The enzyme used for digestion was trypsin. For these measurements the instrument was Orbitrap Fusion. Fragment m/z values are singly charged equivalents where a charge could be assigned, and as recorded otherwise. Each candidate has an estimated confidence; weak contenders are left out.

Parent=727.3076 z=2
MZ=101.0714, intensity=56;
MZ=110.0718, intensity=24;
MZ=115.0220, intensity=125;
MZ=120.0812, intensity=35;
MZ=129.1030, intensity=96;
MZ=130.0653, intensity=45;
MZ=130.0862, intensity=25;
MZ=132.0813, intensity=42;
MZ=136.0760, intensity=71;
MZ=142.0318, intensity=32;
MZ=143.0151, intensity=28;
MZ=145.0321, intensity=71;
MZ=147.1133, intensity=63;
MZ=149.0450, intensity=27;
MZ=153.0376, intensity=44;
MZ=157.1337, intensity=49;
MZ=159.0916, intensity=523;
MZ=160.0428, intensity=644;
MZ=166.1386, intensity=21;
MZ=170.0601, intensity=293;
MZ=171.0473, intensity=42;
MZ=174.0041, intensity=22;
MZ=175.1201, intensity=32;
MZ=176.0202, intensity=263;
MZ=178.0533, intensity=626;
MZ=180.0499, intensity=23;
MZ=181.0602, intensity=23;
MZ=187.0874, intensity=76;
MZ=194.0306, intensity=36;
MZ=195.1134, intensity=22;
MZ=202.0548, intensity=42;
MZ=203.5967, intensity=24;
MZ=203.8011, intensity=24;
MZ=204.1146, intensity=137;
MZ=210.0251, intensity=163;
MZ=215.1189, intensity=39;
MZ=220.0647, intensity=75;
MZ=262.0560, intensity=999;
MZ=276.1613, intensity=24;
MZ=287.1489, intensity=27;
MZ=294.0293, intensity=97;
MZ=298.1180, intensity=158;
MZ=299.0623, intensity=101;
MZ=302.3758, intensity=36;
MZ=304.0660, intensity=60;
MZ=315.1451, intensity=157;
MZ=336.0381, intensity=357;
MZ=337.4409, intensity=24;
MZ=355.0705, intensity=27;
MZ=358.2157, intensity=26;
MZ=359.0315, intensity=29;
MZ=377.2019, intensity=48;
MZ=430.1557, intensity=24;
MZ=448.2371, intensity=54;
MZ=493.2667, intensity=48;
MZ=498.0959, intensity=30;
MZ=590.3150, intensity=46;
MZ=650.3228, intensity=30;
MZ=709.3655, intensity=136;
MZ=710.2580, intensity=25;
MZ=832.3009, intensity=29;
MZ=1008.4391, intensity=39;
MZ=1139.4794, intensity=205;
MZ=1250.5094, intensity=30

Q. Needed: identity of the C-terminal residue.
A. K, lysine.

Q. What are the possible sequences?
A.
* WQMNEDAMATEK (99%)

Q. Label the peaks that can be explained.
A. 147.1133 (y1), 377.2019 (y3), 448.2371 (y4), 650.3228 (y6), 1008.4391 (y9), 1139.4794 (y10), 315.1451 (b2), 129.1030 (y1-H2O), 130.0862 (y1-NH3), 1250.5094 (y11-NH3), 298.1180 (b2-NH3), 287.1489 (a2), 101.0714 (imm(Q)), 159.0916 (imm(W))

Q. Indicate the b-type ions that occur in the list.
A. b2.

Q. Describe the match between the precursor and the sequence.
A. The m/z calculates to 727.3080, so the error is -0.5 ppm.

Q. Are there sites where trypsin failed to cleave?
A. No, none.

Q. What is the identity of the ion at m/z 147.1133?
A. The signal at m/z 147.1133 corresponds to y1, namely the last residue (K), charge 1+.